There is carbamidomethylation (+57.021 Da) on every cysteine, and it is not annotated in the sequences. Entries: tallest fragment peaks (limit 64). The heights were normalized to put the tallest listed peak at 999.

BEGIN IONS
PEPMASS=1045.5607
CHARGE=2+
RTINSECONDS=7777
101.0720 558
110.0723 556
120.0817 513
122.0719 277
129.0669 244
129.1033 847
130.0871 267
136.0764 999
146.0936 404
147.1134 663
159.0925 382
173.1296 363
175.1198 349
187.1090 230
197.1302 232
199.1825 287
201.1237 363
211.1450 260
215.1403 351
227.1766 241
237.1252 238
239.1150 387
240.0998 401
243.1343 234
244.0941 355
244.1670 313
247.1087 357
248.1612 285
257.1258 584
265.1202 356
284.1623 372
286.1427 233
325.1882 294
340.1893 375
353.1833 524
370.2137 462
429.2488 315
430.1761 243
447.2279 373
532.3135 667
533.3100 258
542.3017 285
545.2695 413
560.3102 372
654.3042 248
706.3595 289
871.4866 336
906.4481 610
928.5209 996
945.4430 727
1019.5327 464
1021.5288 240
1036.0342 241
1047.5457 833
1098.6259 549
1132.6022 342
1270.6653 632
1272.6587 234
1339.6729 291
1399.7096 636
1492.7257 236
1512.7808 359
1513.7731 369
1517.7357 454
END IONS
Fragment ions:
101.07	imm(Q)
129.10	y1-H2O+
130.09	y1-NH3+
136.08	imm(Y)
147.11	y1+
237.13	a2+
247.11	b2-H2O+
265.12	b2+
286.14	int. DGI
325.19	int. GIGP
340.19	int. PEI
447.23	b4-H2O+
532.31	y5+
560.31	b5-H2O+
871.49	y8+
928.52	y9+
1098.63	y11+
1270.67	y13+
1399.71	y14+
1512.78	y15+
1513.77	y15+ 13C
Rank 1: YTVTLIEGDGIGPEISQAVK
Assignment confidence: 90%
Modifications: none
Molecular formula: C93H152N22O32
Mass error: +6.0 ppm
Explained intensity: 40%
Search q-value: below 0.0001
Residues the ladder does not order: Y1-T2, V3-L5, G8-D9, G10-I11, P13-I15, S16-V19

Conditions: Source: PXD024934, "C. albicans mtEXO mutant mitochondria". The sample was sourced from Candida albicans. Sample conditions: material: isolated mitochondria; extract: FASP trypsin digest. Protein digestion was performed with trypsin. Acquisition details: instrument LTQ Orbitrap Elite, fragmentation HCD.